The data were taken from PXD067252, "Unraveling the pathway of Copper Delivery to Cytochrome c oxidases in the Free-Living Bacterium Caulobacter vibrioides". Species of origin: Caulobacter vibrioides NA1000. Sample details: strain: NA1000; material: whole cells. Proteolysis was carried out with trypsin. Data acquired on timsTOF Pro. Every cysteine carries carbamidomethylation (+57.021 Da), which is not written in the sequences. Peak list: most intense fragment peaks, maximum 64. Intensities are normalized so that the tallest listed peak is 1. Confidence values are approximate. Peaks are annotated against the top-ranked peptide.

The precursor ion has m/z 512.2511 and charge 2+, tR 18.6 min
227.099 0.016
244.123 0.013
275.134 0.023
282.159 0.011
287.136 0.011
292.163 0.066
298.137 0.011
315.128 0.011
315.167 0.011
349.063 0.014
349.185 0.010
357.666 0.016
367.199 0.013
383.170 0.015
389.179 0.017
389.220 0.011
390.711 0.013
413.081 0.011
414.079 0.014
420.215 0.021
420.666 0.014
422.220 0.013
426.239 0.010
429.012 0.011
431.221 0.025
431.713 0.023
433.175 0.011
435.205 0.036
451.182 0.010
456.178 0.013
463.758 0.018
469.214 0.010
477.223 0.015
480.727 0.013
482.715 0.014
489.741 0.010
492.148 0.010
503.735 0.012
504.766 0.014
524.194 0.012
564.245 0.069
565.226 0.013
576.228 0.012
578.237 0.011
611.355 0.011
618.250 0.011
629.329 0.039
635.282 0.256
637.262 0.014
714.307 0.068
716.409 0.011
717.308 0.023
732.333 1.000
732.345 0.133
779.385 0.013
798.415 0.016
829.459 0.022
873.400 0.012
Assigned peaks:
275.134 → b2-NH3
287.136 → y2-NH3
292.163 → b2
357.666 → y6-H2O 2+
389.220 → b3
435.205 → y3
503.735 → prec-NH3 2+
564.245 → y4
618.250 → y5-NH3
635.282 → y5
732.333 → y6
Peptide: YKPAEMER, probability 95%
Chemical formula: C44H70N12O14S | Monoisotopic mass: 1022.4855 Da | Mass error: +2.1 ppm | Intensity explained: 64% | Protein: UDP-glucose 6-dehydrogenase (CCNA_02464, A0A0H3C951) | Protein positions: 417-424 | Taxon: Caulobacter vibrioides | Specificity: one end was not made by the enzyme